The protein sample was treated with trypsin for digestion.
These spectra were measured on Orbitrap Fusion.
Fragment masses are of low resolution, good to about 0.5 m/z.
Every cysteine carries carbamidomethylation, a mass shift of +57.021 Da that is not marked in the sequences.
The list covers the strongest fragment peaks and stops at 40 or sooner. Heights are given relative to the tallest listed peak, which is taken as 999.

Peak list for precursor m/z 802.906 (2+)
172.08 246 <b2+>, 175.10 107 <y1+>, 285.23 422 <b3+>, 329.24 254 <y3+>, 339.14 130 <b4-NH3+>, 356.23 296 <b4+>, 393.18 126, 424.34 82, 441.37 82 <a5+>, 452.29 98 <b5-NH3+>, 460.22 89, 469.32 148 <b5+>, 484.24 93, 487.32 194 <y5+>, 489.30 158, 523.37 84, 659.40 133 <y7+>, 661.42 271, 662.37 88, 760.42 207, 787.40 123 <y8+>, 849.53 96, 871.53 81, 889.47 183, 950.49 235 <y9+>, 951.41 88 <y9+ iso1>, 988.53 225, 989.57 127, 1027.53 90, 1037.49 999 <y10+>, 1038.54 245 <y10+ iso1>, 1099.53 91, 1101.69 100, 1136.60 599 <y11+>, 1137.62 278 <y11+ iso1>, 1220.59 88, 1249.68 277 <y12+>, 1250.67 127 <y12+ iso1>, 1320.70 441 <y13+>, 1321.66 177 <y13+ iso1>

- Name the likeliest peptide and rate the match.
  {"NGIALVSYQGDGTPGR": "almost certain, 99%"}